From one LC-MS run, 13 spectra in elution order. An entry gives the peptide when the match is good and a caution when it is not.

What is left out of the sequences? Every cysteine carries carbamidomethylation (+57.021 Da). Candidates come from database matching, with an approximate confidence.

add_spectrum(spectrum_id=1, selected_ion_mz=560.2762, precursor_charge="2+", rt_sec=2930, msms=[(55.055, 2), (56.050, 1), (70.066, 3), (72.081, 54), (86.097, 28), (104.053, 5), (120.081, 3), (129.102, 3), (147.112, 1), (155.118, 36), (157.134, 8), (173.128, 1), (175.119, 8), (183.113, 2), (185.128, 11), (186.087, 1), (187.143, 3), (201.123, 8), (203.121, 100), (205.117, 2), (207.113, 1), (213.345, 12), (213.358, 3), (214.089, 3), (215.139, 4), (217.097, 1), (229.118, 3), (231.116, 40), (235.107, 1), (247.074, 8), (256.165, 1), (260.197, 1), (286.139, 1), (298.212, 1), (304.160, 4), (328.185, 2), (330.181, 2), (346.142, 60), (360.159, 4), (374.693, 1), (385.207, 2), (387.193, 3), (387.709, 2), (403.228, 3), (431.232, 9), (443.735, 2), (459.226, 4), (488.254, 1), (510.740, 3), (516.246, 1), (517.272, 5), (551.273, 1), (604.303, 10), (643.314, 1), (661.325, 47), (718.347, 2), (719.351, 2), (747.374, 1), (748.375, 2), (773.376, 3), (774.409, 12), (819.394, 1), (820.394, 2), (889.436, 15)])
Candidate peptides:
#1 VMDLGSNVER (99%)
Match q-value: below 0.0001
Neutral mass: 1118.538 Da
Residues whose order the peaks leave open: none
Assigned peaks: 175.12 y_1; 304.16 y_2; 403.23 y_3; 517.27 y_4; 604.30 y_5; 661.33 y_6; 774.41 y_7; 387.71 y_7^2; 889.44 y_8; 510.74 y_9^2; 231.12 b_2; 346.14 b_3; 459.23 b_4; 516.25 b_5; 643.31 y_6-H2O; 203.12 a_2; 431.23 a_4; 488.25 a_5; 551.27 prec-H2O^2; 201.12 DL-CO internal; 229.12 DL internal; 247.07 MD internal; 286.14 DLG internal; 360.16 MDL internal; 72.08 immonium V; 86.10 immonium L/I; 104.05 immonium M

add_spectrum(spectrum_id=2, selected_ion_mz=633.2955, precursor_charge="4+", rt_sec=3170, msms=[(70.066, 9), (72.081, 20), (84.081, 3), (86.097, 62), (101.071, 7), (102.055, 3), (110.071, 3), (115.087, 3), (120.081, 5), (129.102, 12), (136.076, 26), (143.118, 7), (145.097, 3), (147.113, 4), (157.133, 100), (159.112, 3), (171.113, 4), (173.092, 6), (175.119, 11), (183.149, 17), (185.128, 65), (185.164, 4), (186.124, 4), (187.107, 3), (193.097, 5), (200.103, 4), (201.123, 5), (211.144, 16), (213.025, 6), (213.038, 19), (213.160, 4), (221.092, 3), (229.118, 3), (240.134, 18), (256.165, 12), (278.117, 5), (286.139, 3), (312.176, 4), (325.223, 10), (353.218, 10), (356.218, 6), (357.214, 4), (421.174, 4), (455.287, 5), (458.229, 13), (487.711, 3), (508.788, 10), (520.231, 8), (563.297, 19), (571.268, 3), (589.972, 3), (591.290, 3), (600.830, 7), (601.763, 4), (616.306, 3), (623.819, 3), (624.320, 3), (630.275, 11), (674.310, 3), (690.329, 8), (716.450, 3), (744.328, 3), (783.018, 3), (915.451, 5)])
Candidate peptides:
#1 ALATGKNSDGQDLGYGYEGSSFHR (90%)
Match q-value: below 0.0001
Neutral mass: 2529.153 Da
Residues whose order the peaks leave open: A1-L2, G5-G10, D12-L13, G16-E18, G19-F22
Assigned peaks: 175.12 y_1; 312.18 y_2; 690.33 y_6; 520.23 y_9^2; 601.76 y_10^2; 630.28 y_11^2; 744.33 y_13^2; 185.13 b_2; 256.17 b_3; 357.21 b_4; 915.45 b_10; 458.23 b_10^2; 157.13 a_2; 143.12 LG-CO internal; 145.10 AT-CO internal; 171.11 LG internal; 173.09 AT internal; 186.12 GK internal; 193.10 GY-CO internal; 201.12 DL-CO internal; 221.09 GY internal; 229.12 DL internal; 286.14 DLG internal; 84.08 immonium K-NH3; 86.10 immonium L/I; 101.07 immonium Q; 102.06 immonium E; 110.07 immonium H; 120.08 immonium F; 136.08 immonium Y

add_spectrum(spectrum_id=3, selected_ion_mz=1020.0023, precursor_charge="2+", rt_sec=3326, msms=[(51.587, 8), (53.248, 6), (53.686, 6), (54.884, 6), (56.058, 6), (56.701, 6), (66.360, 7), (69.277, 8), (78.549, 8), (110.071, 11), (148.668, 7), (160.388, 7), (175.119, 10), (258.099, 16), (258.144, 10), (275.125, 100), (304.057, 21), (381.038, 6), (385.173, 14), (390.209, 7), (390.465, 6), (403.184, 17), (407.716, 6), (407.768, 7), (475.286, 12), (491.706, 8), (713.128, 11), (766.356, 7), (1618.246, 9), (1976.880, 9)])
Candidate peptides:
#1 HHQTYVNGLNAAEESLQK (60%)
#2 none of these (40%)
Neutral mass: 2037.990 Da
Assigned peaks: 475.29 y_4; 275.13 b_2; 403.18 b_3; 766.36 b_6; 258.14 y_2-NH3; 385.17 b_3-H2O; 110.07 immonium H

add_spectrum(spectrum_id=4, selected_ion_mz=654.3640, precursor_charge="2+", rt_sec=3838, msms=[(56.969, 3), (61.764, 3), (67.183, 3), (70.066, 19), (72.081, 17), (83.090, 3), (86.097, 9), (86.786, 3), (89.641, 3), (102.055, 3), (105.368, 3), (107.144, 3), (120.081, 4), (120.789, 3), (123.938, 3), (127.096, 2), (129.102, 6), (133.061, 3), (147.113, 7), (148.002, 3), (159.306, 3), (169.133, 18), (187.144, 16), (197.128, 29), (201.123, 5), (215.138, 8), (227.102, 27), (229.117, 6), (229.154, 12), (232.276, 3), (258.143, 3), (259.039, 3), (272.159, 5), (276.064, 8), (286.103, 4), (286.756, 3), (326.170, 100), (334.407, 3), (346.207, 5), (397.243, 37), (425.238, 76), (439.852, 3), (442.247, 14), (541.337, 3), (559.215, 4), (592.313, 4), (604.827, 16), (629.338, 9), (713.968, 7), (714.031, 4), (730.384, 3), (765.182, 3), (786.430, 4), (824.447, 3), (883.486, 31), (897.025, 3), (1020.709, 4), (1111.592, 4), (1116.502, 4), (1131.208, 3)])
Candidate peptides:
#1 VPEVPPLTEAQK (99%)
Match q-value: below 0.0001
Neutral mass: 1306.713 Da
Residues whose order the peaks leave open: P6-E9, A10-Q11
Assigned peaks: 147.11 y_1; 346.21 y_3; 786.43 y_7; 883.49 y_8; 442.25 y_8^2; 1111.59 y_10; 604.83 y_11^2; 197.13 b_2; 326.17 b_3; 425.24 b_4; 129.10 y_1-H2O; 258.14 y_2-NH3; 169.13 a_2; 397.24 a_4; 187.14 LT-CO internal; 201.12 EV-CO internal; 215.14 LT internal; 227.10 PE internal; 229.12 EV internal; 70.07 immonium P; 72.08 immonium V; 86.10 immonium L/I; 102.06 immonium E

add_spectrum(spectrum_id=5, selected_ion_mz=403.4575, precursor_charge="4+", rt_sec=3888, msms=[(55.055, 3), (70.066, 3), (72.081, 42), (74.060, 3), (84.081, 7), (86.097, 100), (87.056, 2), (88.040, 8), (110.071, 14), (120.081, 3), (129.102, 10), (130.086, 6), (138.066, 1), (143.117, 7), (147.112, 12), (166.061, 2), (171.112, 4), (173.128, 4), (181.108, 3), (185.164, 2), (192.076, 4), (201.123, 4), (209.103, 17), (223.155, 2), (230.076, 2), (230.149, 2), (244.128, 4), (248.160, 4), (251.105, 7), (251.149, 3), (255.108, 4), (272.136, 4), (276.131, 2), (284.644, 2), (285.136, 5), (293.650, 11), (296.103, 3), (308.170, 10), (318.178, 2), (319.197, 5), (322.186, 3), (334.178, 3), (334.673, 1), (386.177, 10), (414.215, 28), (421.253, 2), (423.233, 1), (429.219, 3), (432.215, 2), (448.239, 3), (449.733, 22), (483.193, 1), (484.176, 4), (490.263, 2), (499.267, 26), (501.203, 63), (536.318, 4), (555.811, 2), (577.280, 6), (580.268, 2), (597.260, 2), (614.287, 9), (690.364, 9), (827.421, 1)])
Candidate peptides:
#1 DRNDLVAHLEEATK (99%)
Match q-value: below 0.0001
Neutral mass: 1609.801 Da
Residues whose order the peaks leave open: D1-R2
Assigned peaks: 147.11 y_1; 74.06 y_1^2; 248.16 y_2; 319.20 y_3; 448.24 y_4; 577.28 y_5; 690.36 y_6; 827.42 y_7; 414.22 y_7^2; 449.73 y_8^2; 499.27 y_9^2; 555.81 y_10^2; 272.14 b_2; 386.18 b_3; 501.20 b_4; 251.11 b_4^2; 614.29 b_5; 129.10 y_1-H2O; 130.09 y_1-NH3; 230.15 y_2-H2O; 490.26 y_9-H2O^2; 255.11 b_2-NH3; 483.19 b_4-H2O; 484.18 b_4-NH3; 597.26 b_5-NH3; 88.04 a_1; 143.12 VA-CO internal; 171.11 VA internal; 181.11 AH-CO internal; 209.10 AH internal; 223.16 HL-CO internal; 230.08 ND internal; 251.15 HL internal; 308.17 VAH internal; 322.19 AHL internal; 421.25 LVAH internal; 72.08 immonium V; 84.08 immonium K-NH3; 86.10 immonium L/I; 87.06 immonium N; 110.07 immonium H

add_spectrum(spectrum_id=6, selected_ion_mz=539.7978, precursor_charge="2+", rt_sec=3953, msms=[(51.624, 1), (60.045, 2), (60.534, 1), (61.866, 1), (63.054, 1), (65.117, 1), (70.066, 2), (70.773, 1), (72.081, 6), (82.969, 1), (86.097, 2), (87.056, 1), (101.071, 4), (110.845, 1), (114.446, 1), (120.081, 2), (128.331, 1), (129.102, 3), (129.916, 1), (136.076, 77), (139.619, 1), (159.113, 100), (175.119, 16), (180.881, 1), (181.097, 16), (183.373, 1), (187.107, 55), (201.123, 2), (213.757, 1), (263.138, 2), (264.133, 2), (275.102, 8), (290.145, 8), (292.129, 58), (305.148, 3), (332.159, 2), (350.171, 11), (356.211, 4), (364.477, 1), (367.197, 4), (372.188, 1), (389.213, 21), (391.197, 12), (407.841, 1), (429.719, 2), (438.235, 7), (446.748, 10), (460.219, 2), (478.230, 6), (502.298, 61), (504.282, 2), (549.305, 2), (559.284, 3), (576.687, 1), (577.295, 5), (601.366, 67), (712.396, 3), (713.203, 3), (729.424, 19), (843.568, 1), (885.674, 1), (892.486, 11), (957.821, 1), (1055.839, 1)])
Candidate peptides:
#1 SVYQVIVDR (99%)
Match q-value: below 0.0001
Neutral mass: 1077.581 Da
Residues whose order the peaks leave open: S1-V2
Assigned peaks: 175.12 y_1; 290.15 y_2; 389.21 y_3; 502.30 y_4; 601.37 y_5; 729.42 y_6; 892.49 y_7; 446.75 y_7^2; 187.11 b_2; 350.17 b_3; 478.23 b_4; 577.30 b_5; 372.19 y_3-NH3; 712.40 y_6-NH3; 356.21 y_6-H2O^2; 438.24 y_7-NH3^2; 332.16 b_3-H2O; 460.22 b_4-H2O; 559.28 b_5-H2O; 60.05 a_1; 159.11 a_2; 549.31 a_5; 263.14 VY internal; 264.13 YQ-CO internal; 292.13 YQ internal; 391.20 VYQ internal; 504.28 YQVI internal; 72.08 immonium V; 86.10 immonium L/I; 101.07 immonium Q; 136.08 immonium Y

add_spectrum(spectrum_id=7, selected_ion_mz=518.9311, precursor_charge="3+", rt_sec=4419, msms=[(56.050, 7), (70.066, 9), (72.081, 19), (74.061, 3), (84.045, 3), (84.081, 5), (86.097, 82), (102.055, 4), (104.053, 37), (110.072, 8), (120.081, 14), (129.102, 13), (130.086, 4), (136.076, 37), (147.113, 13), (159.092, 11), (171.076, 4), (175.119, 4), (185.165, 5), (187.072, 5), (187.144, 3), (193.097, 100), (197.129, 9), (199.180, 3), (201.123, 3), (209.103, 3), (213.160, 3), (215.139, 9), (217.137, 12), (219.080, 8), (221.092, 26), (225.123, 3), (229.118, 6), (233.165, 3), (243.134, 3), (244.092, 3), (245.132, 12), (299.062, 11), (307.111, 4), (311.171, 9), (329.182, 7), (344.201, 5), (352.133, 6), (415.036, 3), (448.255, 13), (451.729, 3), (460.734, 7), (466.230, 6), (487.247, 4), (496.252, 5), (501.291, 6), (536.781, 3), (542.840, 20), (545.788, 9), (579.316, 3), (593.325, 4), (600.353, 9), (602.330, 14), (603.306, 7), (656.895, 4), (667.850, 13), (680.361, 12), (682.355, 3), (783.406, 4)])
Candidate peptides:
#1 GYMLVAHTAYPGFK (99%)
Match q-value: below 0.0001
Neutral mass: 1553.771 Da
Residues whose order the peaks leave open: G1-Y2, A9-Y10, P11-F13
Assigned peaks: 147.11 y_1; 74.06 y_1^2; 448.26 y_4; 682.36 y_6; 783.41 y_7; 460.73 y_8^2; 496.25 y_9^2; 545.79 y_10^2; 602.33 y_11^2; 667.85 y_12^2; 221.09 b_2; 352.13 b_3; 129.10 y_1-H2O; 130.09 y_1-NH3; 451.73 y_8-H2O^2; 487.25 y_9-H2O^2; 536.78 y_10-H2O^2; 593.33 y_11-H2O^2; 193.10 a_2; 185.17 LV-CO internal; 209.10 AH internal; 213.16 LV internal; 217.14 ML-CO internal; 245.13 ML internal; 344.20 MLV internal; 70.07 immonium P; 72.08 immonium V; 84.08 immonium K-NH3; 86.10 immonium L/I; 104.05 immonium M; 110.07 immonium H; 120.08 immonium F; 136.08 immonium Y

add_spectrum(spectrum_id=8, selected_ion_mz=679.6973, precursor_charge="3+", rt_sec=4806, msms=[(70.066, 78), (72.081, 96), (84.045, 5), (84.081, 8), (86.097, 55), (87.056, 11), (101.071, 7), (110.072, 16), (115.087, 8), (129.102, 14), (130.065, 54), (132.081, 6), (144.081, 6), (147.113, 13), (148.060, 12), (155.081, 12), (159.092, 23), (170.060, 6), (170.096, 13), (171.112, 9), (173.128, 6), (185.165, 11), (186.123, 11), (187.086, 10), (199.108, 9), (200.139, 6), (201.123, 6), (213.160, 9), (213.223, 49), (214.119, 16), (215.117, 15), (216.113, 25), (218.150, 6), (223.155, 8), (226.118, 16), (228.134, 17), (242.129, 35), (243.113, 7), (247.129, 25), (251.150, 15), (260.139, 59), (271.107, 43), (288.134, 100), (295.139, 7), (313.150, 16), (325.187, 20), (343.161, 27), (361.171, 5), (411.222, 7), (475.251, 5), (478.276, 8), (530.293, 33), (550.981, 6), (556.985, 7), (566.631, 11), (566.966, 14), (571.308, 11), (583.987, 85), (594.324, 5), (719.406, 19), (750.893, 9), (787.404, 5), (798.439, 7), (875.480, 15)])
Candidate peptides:
#1 WTPGASPLAQAADKIPGASAK (90%)
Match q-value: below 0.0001
Neutral mass: 2036.070 Da
Residues whose order the peaks leave open: W1-T2, P3-G4, A5-S6, P7-I15, P16-S19
Assigned peaks: 147.11 y_1; 218.15 y_2; 530.29 y_6; 719.41 y_15^2; 798.44 y_17^2; 875.48 y_19^2; 583.99 y_19^3; 288.13 b_2; 129.10 y_1-H2O; 200.14 y_2-H2O; 201.12 y_2-NH3; 260.14 a_2; 226.12 PGA internal; 313.15 PGAS internal; 70.07 immonium P; 84.05 immonium Q-NH3; 84.08 immonium K-NH3; 86.10 immonium L/I; 101.07 immonium Q; 159.09 immonium W

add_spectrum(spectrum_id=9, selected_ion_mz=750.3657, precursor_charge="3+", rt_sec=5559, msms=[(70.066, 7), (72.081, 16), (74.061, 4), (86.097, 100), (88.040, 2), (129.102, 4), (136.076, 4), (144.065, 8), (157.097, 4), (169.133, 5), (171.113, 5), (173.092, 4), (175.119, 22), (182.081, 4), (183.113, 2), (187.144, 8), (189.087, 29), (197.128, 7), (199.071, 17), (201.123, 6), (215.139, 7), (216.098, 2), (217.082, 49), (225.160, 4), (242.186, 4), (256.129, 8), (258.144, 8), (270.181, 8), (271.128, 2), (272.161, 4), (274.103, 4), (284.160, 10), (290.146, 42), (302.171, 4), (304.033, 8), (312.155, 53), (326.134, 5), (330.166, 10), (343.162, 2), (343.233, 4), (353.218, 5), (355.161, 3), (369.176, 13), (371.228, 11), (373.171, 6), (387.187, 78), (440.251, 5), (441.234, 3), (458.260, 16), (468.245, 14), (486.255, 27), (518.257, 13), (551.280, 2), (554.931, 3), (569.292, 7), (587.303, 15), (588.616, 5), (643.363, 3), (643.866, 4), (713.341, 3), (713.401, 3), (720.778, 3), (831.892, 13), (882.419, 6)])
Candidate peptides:
#1 DTLGVTPNTFRPPYGDIDDR (90%)
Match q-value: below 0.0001
Neutral mass: 2248.075 Da
Residues whose order the peaks leave open: D1-T2, P7-D16, I17-D18
Assigned peaks: 175.12 y_1; 290.15 y_2; 518.26 y_4; 831.89 y_14^2; 882.42 y_15^2; 217.08 b_2; 330.17 b_3; 387.19 b_4; 486.26 b_5; 587.30 b_6; 199.07 b_2-H2O; 312.16 b_3-H2O; 369.18 b_4-H2O; 468.25 b_5-H2O; 569.29 b_6-H2O; 88.04 a_1; 189.09 a_2; 302.17 a_3; 458.26 a_5; 129.10 GV-CO internal; 157.10 GV internal; 171.11 LG internal; 183.11 VT-H2O internal; 187.14 TL-CO internal; 197.13 TL-H2O internal; 201.12 VT internal; 215.14 TL internal; 216.10 NT internal; 258.14 GVT internal; 270.18 LGV internal; 272.16 TLG internal; 371.23 TLGV internal; 70.07 immonium P; 72.08 immonium V; 74.06 immonium T; 86.10 immonium L/I; 136.08 immonium Y

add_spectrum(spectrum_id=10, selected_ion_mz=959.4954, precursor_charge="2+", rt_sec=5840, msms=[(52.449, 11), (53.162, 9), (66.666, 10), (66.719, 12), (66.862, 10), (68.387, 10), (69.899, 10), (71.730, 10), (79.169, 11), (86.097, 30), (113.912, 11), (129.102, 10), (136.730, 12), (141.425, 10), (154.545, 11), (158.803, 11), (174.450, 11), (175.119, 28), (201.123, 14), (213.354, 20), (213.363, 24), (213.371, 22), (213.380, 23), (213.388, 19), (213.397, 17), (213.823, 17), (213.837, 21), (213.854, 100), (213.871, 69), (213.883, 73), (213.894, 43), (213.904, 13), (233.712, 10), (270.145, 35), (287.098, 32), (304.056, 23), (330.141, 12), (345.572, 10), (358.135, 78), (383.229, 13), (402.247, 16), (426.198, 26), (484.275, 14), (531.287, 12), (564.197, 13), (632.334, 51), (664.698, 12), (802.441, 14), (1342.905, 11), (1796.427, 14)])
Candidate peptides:
#1 LSSLTDEQIEGITENIR (90%)
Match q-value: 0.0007
Neutral mass: 1916.976 Da
Residues whose order the peaks leave open: L1-S2, S3-E10, G11-I12, N15-I16
Assigned peaks: 175.12 y_1; 402.25 y_3; 531.29 y_4; 632.33 y_5; 802.44 y_7; 201.12 b_2; 270.15 b_3-H2O; 383.23 b_4-H2O; 484.28 b_5-H2O; 86.10 immonium L/I

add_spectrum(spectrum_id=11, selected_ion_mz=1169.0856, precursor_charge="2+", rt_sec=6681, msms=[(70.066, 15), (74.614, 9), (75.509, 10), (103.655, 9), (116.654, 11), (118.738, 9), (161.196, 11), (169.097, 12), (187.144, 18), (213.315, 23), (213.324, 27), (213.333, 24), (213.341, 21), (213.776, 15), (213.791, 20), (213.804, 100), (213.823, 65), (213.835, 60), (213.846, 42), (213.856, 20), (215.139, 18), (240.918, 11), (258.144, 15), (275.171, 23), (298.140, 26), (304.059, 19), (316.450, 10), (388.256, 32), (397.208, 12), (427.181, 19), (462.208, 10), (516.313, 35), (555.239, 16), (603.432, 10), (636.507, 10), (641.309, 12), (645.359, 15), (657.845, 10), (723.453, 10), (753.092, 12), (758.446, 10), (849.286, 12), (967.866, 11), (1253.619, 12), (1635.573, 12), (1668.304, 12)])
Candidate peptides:
#1 TLPAEEQYEVYQQLEQLQK (90%)
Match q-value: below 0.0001
Neutral mass: 2336.157 Da
Residues whose order the peaks leave open: T1-L2, P3-E6, Q7-Q13, Q18-K19
Assigned peaks: 275.17 y_2; 388.26 y_3; 516.31 y_4; 645.36 y_5; 758.45 y_6; 215.14 b_2; 641.31 b_6; 258.14 y_2-NH3; 187.14 a_2; 298.14 PAE internal; 427.18 PAEE internal; 555.24 PAEEQ internal; 70.07 immonium P

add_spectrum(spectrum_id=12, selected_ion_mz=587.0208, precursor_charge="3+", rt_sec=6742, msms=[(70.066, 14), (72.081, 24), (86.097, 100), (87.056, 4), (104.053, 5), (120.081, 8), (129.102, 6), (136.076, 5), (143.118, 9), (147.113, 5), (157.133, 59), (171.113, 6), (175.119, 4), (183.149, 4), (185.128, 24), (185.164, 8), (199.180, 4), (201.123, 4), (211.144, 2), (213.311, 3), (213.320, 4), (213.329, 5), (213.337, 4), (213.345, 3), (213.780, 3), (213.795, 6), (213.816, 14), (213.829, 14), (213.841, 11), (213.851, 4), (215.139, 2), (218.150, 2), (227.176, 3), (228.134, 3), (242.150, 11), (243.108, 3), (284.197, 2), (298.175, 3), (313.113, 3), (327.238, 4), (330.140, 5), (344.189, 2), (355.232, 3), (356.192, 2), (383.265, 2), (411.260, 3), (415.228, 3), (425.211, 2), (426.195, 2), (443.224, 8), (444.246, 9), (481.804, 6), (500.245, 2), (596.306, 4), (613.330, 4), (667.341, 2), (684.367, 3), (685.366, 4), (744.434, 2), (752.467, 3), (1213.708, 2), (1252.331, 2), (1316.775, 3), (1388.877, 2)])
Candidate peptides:
#1 AIGLSNAGIPIIEHIIK (90%)
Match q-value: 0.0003
Neutral mass: 1758.041 Da
Residues whose order the peaks leave open: A1-I2, S5-G8, P10-I11, I12-I16
Assigned peaks: 147.11 y_1; 752.47 y_6; 481.80 y_8^2; 185.13 b_2; 242.15 b_3; 355.23 b_4; 684.37 b_8; 129.10 y_1-H2O; 667.34 b_8-NH3; 157.13 a_2; 327.24 a_4; 143.12 IG-CO internal; 171.11 IG internal; 183.15 IP-CO internal; 199.18 II-CO internal; 201.12 LS internal; 211.14 IP internal; 227.18 II internal; 243.11 NAG internal; 284.20 IGL internal; 330.14 SNAG internal; 356.19 NAGI internal; 70.07 immonium P; 86.10 immonium L/I; 87.06 immonium N

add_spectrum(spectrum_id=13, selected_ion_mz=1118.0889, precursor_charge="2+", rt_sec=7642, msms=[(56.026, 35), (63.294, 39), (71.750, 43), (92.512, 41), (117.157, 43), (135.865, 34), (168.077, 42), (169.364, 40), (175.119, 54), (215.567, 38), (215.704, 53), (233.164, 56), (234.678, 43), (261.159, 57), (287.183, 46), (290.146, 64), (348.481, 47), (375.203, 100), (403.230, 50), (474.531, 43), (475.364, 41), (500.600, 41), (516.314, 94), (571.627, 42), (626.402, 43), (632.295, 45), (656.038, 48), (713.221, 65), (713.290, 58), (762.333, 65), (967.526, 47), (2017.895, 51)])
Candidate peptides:
#1 FLNSTSELPPNTTFGILLDR (90%)
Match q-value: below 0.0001
Neutral mass: 2234.163 Da
Residues whose order the peaks leave open: F1-L2, S4-I16
Assigned peaks: 175.12 y_1; 290.15 y_2; 403.23 y_3; 516.31 y_4; 261.16 b_2; 375.20 b_3; 762.33 b_7-NH3; 233.16 a_2

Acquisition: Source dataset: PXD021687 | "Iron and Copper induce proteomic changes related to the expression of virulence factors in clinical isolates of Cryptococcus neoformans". Sample origin: Cryptococcus neoformans VNI. Digested with trypsin. Acquisition instrument: Q Exactive HF.